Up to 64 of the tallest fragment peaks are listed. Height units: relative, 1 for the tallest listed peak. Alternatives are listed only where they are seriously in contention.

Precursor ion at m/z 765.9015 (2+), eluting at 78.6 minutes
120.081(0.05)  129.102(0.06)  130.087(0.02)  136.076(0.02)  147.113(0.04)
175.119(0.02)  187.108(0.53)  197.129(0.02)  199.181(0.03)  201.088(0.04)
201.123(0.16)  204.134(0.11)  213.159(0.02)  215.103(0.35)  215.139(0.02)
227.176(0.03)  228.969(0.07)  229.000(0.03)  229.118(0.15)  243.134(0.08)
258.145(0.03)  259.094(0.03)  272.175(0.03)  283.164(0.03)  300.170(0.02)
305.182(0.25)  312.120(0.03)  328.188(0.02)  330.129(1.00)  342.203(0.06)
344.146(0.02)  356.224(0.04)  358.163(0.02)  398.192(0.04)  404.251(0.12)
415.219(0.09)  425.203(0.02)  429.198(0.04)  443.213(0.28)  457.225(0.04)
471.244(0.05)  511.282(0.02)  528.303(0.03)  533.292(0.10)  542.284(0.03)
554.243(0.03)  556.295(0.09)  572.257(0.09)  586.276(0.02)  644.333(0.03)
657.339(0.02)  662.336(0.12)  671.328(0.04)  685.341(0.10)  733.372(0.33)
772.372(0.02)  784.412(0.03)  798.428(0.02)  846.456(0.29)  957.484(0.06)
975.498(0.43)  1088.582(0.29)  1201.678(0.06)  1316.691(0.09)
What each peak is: b3 = 330.129; a2 = 187.108; y9 = 975.498; b2 = 215.103; y7 = 733.372; y8 = 846.456; y10 = 1088.582; b4 = 443.213; y3 = 305.182; VT internal = 201.123; DL internal = 229.118; y6 = 662.336; y4 = 404.251; y2 = 204.134; y5 = 533.292; b6 = 685.341; y8-NH3++ = 415.219; y12 = 1316.691; b5 = 556.295; LE internal = 243.134; y1-H2O = 129.102; y9-H2O = 957.484; DLL internal = 342.203; DLLE internal = 471.244; y1 = 147.113; AEEV internal = 429.198; AE internal = 201.088; b3-H2O = 312.120; LL internal = 227.176; LL-CO internal = 199.181; EE internal = 259.094; VTG internal = 258.145; a5 = 528.303; VDL internal = 328.188; EEV internal = 358.163; LE-CO internal = 215.139; y1-NH3 = 130.087; b4-H2O = 425.203; b7 = 798.428
First choice: DVDLLEIAEEVTGK 99%
Mods: none
Formula: C66H111N15O26
Theoretical neutral mass: 1529.7825 Da
Mass error: +3.9 ppm
Matched intensity: 87%
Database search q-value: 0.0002
Neutral mass: 1529.788 Da
Order taken from the database: D1-V2

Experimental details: Conditions of this sample: organism: Metallosphaera javensis and Candidatus Micrarchaeota ARM-1; material: whole cells; treatment: co-culture with symbiont ARM-1. Protease for the digest: trypsin. Spectra from Orbitrap Exploris 480, fragmentation method HCD.